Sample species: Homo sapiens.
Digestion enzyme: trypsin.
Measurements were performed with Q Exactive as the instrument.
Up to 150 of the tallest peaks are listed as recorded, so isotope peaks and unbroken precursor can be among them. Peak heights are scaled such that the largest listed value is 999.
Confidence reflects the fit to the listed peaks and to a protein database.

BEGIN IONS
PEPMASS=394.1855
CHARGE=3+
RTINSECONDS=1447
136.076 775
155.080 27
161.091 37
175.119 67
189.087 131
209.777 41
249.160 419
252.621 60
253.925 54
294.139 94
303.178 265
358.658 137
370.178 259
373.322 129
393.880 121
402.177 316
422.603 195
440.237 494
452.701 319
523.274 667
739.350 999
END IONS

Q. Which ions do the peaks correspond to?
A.
* 175.119 = y1
* 303.178 = y3
* 440.237 = y4
* 294.139 = y5++
* 358.658 = y6++
* 402.177 = y7++
* 452.701 = y8++
* 523.274 = y5-CH4SO
* 739.350 = y7-CH4SO
* 370.178 = y7-CH4SO++
* 249.160 = a2
* 161.091 = TS-CO internal
* 189.087 = TS internal
* 136.076 = immonium Y

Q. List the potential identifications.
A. YLTSEM[+15.9949]HGAR
Match confidence: 0.99

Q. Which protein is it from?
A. von Willebrand factor (VWF, P04275), residues 1780 to 1789.